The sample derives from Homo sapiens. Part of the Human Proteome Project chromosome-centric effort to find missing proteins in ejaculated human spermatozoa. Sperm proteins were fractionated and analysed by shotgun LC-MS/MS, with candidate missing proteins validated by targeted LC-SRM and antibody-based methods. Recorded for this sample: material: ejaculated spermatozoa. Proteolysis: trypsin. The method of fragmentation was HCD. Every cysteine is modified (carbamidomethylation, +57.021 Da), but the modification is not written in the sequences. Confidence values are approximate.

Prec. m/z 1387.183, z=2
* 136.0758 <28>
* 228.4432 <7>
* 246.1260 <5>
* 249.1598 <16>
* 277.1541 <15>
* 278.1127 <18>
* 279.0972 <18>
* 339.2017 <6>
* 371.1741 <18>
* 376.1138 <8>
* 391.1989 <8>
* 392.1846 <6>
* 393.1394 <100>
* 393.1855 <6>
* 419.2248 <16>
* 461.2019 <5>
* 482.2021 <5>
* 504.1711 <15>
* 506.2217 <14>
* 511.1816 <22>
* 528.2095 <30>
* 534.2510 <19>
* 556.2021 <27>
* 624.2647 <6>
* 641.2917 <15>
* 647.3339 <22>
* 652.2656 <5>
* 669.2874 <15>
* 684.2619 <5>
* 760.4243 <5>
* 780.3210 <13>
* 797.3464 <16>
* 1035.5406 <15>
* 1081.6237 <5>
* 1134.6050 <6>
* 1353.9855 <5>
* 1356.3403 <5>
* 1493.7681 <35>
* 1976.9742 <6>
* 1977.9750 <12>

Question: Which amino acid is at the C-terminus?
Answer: K (lysine).

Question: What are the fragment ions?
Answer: 419.22 [y4], 534.25 [y5 +D], 647.33 [y6 +L], 760.42 [y7 +I], 1035.54 [y9 +FQ], 1134.61 [y10 +V], 1493.77 [y13 +PFD], 278.11 [b2 +YN], 393.14 [b3 +D], 556.20 [b4 +Y], 669.29 [b5 +I], 797.35 [b6 +Q], 376.11 [b3-NH3], 652.27 [b5-NH3], 780.32 [b6-NH3], 528.21 [a4], 641.29 [a5], 249.16 [internal YI-CO], 277.15 [internal YI], 279.10 [internal DY], 339.20 [internal IQP], 371.17 [internal PIC], 506.22 [internal NDYI], 136.08 [immonium Y]

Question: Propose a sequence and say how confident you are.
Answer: YNDYIQPICLPFDVFQILDGNTK
Posterior probability: 99%